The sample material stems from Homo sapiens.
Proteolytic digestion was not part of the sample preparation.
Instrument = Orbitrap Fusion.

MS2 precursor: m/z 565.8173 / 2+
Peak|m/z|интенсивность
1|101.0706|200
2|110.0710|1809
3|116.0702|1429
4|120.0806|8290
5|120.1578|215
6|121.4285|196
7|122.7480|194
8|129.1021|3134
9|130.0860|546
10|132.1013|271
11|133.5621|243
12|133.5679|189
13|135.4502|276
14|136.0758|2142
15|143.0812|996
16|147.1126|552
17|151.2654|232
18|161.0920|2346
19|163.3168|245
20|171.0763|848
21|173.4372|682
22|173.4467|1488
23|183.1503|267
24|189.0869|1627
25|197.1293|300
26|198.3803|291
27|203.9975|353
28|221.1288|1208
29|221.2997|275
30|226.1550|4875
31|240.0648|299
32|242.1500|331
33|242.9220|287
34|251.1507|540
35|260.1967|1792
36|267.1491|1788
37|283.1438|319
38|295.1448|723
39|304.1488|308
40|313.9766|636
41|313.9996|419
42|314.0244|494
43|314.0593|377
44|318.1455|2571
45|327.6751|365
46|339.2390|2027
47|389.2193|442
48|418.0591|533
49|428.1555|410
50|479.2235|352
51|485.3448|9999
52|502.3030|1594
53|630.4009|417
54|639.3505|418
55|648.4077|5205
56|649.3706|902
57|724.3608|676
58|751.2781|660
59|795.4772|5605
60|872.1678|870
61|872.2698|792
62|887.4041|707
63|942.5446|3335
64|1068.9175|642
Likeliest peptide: STFFYPKLK
Certainty: 0.99
Other possibilities: none found
Mods: none | Formula: C57H83N11O13 | Monoisotopic mass: 1129.6172 Da | Error: +2.5 ppm | Intensity explained: 72% | From protein: Sentrin-specific protease 2 (SENP2, Q9HC62) | Position in protein: 439-447 | Species: Homo sapiens | Precursor neutral mass: 1129.620 Da
Fragment ions: 120.0806 [imm(F)] | 129.1021 [y1-H2O] | 130.0860 [y1-NH3] | 136.0758 [imm(Y)] | 147.1126 [y1] | 161.0920 [a2] | 171.0763 [b2-H2O] | 189.0869 [b2] | 226.1550 [int. PK] | 260.1967 [y2] | 267.1491 [int. FF-CO] | 295.1448 [int. FF] | 318.1455 [b3-H2O] | 339.2390 [int. PKL] | 389.2193 [int. YPK] | 485.3448 [y4] | 502.3030 [int. YPKL] | 648.4077 [y5] | 795.4772 [y6] | 942.5446 [y7]